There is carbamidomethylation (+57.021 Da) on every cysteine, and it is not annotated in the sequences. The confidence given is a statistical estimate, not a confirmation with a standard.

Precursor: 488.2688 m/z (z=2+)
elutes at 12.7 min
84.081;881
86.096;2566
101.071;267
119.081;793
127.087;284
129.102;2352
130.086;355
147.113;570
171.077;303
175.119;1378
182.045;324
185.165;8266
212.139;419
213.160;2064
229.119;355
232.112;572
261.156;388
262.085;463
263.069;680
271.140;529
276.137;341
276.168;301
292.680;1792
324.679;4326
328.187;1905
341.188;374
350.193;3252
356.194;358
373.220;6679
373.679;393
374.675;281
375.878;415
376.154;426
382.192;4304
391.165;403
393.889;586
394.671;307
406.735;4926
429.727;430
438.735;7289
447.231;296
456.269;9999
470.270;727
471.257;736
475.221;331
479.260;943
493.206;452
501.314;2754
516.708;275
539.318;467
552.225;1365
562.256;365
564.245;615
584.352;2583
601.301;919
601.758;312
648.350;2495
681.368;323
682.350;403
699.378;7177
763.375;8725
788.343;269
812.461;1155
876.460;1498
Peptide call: VLDM(ox)KPTR (0.99)
Mods: oxidation on M4; Molecular formula: C41H74N12O13S; Theoretical neutral mass: 974.5219 Da; Error: +1.2 ppm; Backbone bonds with an ion: 7 of 7; Measured neutral mass: 974.523 Da; Order not fixed by the main ion series: none
Peak assignments:
84.081;881 [imm(K-NH3)]
86.096;2566 [imm(L/I)]
101.071;267 [none]
119.081;793 [none]
127.087;284 [none]
129.102;2352 [none]
130.086;355 [none]
147.113;570 [none]
171.077;303 [none]
175.119;1378 [y1]
182.045;324 [none]
185.165;8266 [a2]
212.139;419 [none]
213.160;2064 [b2]
229.119;355 [int LD]
232.112;572 [none]
261.156;388 [none]
262.085;463 [none]
263.069;680 [int DM(ox)]
271.140;529 [none]
276.137;341 [int M(ox)K]
276.168;301 [y2]
292.680;1792 [y5-CH4SO++]
324.679;4326 [y5++]
328.187;1905 [b3]
341.188;374 [none]
350.193;3252 [y6-CH4SO++]
356.194;358 [y3-NH3]
373.220;6679 [y3]
373.679;393 [y6-NH3++]
374.675;281 [none]
375.878;415 [none]
376.154;426 [int LDM(ox)]
382.192;4304 [y6++]
391.165;403 [int DM(ox)K]
393.889;586 [none]
394.671;307 [none]
406.735;4926 [y7-CH4SO++]
429.727;430 [y7-H2O++]
438.735;7289 [y7++]
447.231;296 [none]
456.269;9999 [prec-CH4SO++]
470.270;727 [none]
471.257;736 [none]
475.221;331 [b4]
479.260;943 [prec-H2O++]
493.206;452 [none]
501.314;2754 [y4]
516.708;275 [none]
539.318;467 [b5-CH4SO]
552.225;1365 [none]
562.256;365 [none]
564.245;615 [none]
584.352;2583 [y5-CH4SO]
601.301;919 [none]
601.758;312 [none]
648.350;2495 [y5]
681.368;323 [none]
682.350;403 [none]
699.378;7177 [y6-CH4SO]
763.375;8725 [y6]
788.343;269 [none]
812.461;1155 [y7-CH4SO]
876.460;1498 [y7]

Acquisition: Source species: Lathyrus oleraceus. Sample conditions: material: chloroplast membrane fraction; extract: sucrose gradient membrane fraction, in-gel tryptic digest. The proteins had been digested by trypsin. These spectra were measured on Orbitrap Eclipse.